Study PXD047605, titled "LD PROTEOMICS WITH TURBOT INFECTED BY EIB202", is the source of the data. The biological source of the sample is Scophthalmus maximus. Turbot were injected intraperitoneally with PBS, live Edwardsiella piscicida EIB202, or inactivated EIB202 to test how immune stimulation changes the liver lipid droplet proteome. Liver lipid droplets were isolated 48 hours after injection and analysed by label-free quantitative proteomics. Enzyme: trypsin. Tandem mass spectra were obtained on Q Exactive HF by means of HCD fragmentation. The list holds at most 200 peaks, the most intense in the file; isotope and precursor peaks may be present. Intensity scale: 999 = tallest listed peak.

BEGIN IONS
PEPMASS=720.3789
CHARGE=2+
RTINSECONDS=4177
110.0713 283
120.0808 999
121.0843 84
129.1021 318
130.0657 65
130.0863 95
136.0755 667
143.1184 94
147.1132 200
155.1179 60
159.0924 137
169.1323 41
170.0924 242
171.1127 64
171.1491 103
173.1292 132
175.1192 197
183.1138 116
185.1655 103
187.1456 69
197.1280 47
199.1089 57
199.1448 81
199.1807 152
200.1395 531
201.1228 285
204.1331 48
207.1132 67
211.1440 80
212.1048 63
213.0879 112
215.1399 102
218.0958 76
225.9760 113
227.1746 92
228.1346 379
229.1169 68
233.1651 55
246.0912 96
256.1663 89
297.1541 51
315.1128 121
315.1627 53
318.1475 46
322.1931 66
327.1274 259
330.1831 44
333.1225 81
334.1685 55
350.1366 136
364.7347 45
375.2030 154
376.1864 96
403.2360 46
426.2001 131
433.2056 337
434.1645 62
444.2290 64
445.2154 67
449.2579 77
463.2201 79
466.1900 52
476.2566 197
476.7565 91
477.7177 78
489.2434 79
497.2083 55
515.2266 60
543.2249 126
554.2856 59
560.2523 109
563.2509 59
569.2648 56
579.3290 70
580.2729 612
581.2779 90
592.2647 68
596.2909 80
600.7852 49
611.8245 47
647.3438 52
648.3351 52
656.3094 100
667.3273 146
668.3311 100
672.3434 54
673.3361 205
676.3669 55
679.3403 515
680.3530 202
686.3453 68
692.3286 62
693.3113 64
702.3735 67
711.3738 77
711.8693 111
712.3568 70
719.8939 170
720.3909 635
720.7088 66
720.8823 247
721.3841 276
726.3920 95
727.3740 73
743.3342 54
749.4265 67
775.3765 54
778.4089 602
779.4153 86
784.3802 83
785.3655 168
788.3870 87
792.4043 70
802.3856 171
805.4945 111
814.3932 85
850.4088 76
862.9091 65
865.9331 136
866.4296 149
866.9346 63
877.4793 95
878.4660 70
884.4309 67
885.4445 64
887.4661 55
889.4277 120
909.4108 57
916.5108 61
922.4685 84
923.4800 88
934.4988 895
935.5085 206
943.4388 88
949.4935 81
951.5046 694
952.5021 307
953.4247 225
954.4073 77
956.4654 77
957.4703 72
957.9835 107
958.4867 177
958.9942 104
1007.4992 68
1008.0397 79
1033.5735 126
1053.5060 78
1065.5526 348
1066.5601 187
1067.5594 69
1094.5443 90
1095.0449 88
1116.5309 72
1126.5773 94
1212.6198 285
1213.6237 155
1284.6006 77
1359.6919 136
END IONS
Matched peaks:
175.12,y(1)
579.33,y(5)
726.39,y(6)
951.50,y(8)
476.26,y(8)++
1065.55,y(9)
1212.62,y(10)
228.13,b(2)
375.20,b(3)
489.24,b(4)
200.14,a(2)
711.37,precursor-H2O++
711.87,precursor-NH3++
120.08,F immonium
121.08,F immonium M+1
476.76,y(8)++ M+1
952.50,y(8) M+1
1066.56,y(9) M+1
1067.56,y(9) M+2
1213.62,y(10) M+1
Proposed sequence: NLFNPQFGSIFR (99%)
Mods: none | Formula: C68H98N18O17 | Backbone bonds with an ion: 6 of 11